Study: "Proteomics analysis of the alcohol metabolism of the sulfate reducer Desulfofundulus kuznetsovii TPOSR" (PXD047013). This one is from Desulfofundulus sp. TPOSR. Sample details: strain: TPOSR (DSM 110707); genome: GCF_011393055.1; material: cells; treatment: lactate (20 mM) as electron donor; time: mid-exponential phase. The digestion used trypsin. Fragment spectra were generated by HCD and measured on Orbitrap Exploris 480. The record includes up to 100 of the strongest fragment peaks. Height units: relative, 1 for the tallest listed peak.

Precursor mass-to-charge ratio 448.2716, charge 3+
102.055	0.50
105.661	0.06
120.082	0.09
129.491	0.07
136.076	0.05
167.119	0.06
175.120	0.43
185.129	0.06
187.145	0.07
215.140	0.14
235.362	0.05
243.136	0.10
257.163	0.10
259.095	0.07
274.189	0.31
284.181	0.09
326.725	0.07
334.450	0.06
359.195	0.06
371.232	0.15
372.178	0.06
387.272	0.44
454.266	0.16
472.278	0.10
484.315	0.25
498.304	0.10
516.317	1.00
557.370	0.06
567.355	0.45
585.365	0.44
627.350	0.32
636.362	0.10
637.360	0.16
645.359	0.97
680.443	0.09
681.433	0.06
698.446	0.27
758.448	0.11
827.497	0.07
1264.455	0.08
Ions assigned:
* 102.06 = imm E
* 175.12 = y1
* 187.15 = internal LT-CO
* 215.14 = internal LT
* 243.14 = internal EI
* 257.16 = y2-NH3
* 259.10 = internal EE
* 274.19 = y2
* 284.18 = b5-H2O^2
* 371.23 = b3
* 372.18 = internal LEE
* 387.27 = y3
* 484.32 = b4
* 498.30 = y4-H2O
* 516.32 = y4
* 557.37 = a5
* 567.36 = b5-H2O
* 585.37 = b5
* 627.35 = y5-H2O
* 645.36 = y5
* 680.44 = b6-H2O
* 698.45 = b6
* 758.45 = y6
* 827.50 = b7
Likeliest peptide: KEILTLEEIVR (confidence 99%)
Modifications: none
Elemental formula: C60H107N15O19
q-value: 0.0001
Observed mass: 1341.793 Da
Stretches of unproven order: K1-I3